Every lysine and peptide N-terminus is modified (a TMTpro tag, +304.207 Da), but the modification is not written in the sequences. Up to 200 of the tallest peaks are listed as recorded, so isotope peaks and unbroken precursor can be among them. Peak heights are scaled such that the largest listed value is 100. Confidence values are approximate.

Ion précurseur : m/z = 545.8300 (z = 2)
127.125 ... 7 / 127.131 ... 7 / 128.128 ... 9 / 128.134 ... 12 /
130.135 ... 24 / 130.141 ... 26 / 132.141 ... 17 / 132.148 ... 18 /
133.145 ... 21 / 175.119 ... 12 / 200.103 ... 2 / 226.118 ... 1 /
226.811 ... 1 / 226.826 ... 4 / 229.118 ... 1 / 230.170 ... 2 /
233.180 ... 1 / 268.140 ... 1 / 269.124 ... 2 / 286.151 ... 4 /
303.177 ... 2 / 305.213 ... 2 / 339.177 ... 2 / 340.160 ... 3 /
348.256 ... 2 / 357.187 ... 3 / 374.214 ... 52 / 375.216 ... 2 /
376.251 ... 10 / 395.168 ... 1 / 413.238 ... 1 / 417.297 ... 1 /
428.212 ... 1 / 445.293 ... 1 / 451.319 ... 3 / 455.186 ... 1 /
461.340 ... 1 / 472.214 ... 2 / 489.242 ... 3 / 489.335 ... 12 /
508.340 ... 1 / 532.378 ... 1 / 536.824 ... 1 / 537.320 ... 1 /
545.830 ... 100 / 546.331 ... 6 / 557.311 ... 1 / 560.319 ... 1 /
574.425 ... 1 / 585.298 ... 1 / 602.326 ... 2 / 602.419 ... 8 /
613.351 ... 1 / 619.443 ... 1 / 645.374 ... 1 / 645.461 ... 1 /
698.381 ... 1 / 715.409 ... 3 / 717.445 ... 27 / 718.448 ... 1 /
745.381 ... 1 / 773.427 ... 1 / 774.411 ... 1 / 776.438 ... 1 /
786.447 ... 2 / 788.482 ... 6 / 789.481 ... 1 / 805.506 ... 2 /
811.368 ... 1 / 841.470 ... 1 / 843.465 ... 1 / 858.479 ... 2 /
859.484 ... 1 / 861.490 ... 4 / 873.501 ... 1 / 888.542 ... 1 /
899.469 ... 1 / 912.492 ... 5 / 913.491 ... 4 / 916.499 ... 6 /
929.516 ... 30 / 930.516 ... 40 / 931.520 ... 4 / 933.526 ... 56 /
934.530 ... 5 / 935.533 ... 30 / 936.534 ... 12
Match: ALLDAQR [confident, 99%]
Modified residues: only the fixed ones
Elemental formula: C41[13C]7H84N12[15N]2O14
Calculated mass: 1089.6467 Da
Share of listed intensity explained: 63%
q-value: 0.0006
Source protein: Cytidylate kinase (cmk, Q6MP09)
Protein's organism: Bdellovibrio bacteriovorus
Observed mass: 1089.645 Da
Peak annotations:
- 127.125: reporter ion
- 127.131: reporter ion
- 128.128: reporter ion
- 128.134: reporter ion
- 130.135: reporter ion
- 130.141: reporter ion
- 132.141: reporter ion
- 132.148: reporter ion
- 133.145: reporter ion
- 175.119: y1
- 200.103: AQ internal
- 229.118: LD internal
- 286.151: y2-NH3
- 303.177: y2
- 305.213: whole tag
- 348.256: a1
- 357.187: y3-NH3
- 374.214: y3
- 375.216: y3+i
- 376.251: b1
- 413.238: LLDA internal
- 428.212: LDAQ internal
- 461.340: a2
- 472.214: y4-NH3
- 489.242: y4
- 489.335: b2
- 536.824: p-H2O^2
- 545.830: p^2
- 546.331: p^2+i
- 574.425: a3
- 585.298: y5-NH3
- 602.326: y5
- 602.419: b3
- 698.381: y6-NH3
- 715.409: y6
- 717.445: b4
- 718.448: b4+i
- 788.482: b5
- 789.481: b5+i

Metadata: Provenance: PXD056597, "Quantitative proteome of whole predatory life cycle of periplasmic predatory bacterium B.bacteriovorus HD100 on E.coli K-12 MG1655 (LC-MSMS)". The sample derives from Bdellovibrio bacteriovorus HD100. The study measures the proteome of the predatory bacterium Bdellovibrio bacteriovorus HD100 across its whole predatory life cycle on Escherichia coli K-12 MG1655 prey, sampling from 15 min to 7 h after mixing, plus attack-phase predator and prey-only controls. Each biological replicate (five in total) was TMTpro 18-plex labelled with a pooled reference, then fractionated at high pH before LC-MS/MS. Conditions of this sample: strain: HD100 and K-12 MG1655; material: cell pellet; genotype: wild type; medium: Ca/HEPES buffer. Digestion protease: trypsin. The peptides were measured on Orbitrap Fusion Lumos.